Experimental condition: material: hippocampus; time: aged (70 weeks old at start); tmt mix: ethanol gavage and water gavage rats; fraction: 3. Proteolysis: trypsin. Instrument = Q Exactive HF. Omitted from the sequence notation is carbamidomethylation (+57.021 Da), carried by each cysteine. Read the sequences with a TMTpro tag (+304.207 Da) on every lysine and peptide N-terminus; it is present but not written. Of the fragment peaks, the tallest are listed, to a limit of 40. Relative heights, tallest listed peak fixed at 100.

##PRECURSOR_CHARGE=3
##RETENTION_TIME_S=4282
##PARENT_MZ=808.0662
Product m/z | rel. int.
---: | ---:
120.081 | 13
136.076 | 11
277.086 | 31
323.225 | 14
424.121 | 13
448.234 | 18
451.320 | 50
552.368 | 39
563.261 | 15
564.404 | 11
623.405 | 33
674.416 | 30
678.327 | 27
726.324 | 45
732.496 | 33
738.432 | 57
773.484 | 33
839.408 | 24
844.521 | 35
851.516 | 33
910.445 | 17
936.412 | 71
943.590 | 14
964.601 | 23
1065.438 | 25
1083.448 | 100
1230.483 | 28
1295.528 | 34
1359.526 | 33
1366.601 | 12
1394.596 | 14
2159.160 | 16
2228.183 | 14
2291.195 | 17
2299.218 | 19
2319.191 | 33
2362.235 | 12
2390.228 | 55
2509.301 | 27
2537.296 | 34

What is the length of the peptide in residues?
It contains 15 residues.

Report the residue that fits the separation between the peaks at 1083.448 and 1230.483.
Difference 147.035, in line with methionine (M) with oxidation (residue mass 147.035).

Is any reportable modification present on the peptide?
Yes. Present: oxidation on M6 and oxidation on M7.

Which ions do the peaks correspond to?
277.086 = int(EM[Oxidation]); 424.121 = int(EM[Oxidation]M[Oxidation]); 451.320 = y1; 552.368 = y2; 623.405 = y3; 678.327 = b3; 738.432 = y4; 851.516 = y5; 936.412 = b5; 964.601 = y6; 1065.438 = b6-H2O; 1083.448 = b6; 1230.483 = b7; 1295.528 = b8-CH4SO; 1359.526 = b8; 1394.596 = b9-CH4SO

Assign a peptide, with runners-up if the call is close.
DEEEEM[Oxidation]M[Oxidation]EVLLDATK
Certainty: confident, 99%

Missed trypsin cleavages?
Missed cleavages: none.